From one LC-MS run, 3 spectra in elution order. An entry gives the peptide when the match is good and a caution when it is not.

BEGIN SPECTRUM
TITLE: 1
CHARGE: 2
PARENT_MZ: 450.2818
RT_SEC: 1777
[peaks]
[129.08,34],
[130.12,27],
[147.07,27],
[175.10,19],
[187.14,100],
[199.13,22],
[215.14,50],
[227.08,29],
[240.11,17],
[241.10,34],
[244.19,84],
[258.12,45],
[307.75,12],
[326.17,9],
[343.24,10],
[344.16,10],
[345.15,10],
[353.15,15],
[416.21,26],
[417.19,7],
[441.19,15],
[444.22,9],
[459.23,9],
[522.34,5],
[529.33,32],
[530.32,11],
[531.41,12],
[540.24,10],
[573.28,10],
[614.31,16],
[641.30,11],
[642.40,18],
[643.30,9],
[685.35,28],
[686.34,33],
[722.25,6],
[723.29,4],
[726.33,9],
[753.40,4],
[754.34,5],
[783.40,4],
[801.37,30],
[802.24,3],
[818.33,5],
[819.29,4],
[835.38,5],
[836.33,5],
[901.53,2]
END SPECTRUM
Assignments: none
Best hit: none found

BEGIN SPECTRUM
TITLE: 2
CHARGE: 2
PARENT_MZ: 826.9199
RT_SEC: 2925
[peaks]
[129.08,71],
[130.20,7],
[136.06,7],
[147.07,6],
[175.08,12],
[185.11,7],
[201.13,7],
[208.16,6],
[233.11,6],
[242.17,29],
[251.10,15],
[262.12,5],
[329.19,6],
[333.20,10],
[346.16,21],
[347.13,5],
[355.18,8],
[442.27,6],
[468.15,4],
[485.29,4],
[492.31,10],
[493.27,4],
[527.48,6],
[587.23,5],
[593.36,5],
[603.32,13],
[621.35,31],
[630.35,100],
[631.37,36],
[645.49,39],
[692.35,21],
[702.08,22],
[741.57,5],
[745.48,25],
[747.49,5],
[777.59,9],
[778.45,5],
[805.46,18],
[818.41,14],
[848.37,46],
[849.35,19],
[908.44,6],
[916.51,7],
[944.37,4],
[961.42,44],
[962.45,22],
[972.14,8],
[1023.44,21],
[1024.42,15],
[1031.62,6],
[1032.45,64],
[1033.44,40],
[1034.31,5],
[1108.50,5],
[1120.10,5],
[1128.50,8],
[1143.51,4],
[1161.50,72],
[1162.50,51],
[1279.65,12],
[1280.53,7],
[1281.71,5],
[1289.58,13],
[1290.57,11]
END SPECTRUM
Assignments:
mz,ion
175.08,y(1)
233.11,b(2)-H2O
251.10,b(2)
262.12,y(2)
333.20,y(3)
346.16,b(3)-H2O
492.31,b(4)
493.27,b(4) 13C
593.36,a(5)
603.32,b(5)-H2O
621.35,b(5)
630.35,y(6)
631.37,y(6) 13C
645.49,y(12) 2+
692.35,b(6)
702.08,y(13) 2+
745.48,y(7) or y(14) 2+
805.46,b(7)
848.37,y(8)
849.35,y(8) 13C
908.44,b(8)
944.37,y(9)-NH3
961.42,y(9)
962.45,y(9) 13C
1023.44,b(9)
1024.42,b(9) 13C
1032.45,y(10)
1033.44,y(10) 13C
1143.51,y(11)-H2O
1161.50,y(11)
1162.50,y(11) 13C
1289.58,y(12)
1290.57,y(12) 13C
Best hit: YSLKEALCDPTVASR
Reliability: very likely
Runners-up: -

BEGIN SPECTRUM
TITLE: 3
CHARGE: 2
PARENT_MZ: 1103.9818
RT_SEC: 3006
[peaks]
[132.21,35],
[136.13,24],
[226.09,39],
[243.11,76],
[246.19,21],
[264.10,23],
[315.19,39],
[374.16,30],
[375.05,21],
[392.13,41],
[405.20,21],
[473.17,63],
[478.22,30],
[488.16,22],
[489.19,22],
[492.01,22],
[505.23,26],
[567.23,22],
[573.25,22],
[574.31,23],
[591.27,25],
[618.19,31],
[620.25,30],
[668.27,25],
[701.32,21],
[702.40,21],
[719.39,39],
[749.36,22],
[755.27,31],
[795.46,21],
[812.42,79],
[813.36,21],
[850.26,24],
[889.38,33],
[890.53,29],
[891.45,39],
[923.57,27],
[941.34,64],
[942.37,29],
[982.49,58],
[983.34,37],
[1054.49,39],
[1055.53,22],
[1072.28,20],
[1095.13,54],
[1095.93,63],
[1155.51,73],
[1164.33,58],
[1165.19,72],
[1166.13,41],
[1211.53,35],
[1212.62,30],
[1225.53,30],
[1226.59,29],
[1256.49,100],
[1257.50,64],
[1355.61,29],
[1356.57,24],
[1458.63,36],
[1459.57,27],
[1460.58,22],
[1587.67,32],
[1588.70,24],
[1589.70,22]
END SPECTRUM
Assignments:
mz,ion
226.09,b(2)-NH3
243.11,b(2)
246.19,y(2)
473.17,b(4)
489.19,y(4)
618.19,y(5)
620.25,b(5)
749.36,b(6)
755.27,y(6)
795.46,b(14) 2+ or y(7)-NH3
812.42,y(7)
813.36,y(7) 13C
941.34,y(8)
942.37,y(8) 13C
1054.49,y(9)
1055.53,y(9) 13C
1095.13,p-H2O 2+
1095.93,p-NH3 2+
1155.51,y(10)
1256.49,y(11)
1257.50,y(11) 13C
1355.61,y(12)
1356.57,y(12) 13C
1458.63,y(13)
1459.57,y(13) 13C
1587.67,y(14)
1588.70,y(14) 13C
Best hit: NQDDFECVTTLEGHENEVK
Reliability: very likely
Runners-up: -

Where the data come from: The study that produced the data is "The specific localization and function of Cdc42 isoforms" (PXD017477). This sample is of Homo sapiens origin. Sample conditions: strain: HEK; material: cell lysate; extract: GFP-Trap immunoprecipitation, on-bead trypsin/LysC digest; time: 2 days after transfection. The peptides come from proteins digested with trypsin. The peptide ions were fragmented by HCD; the mass spectrometer was Orbitrap Fusion. Fragment masses are of low resolution, good to about 0.5 m/z.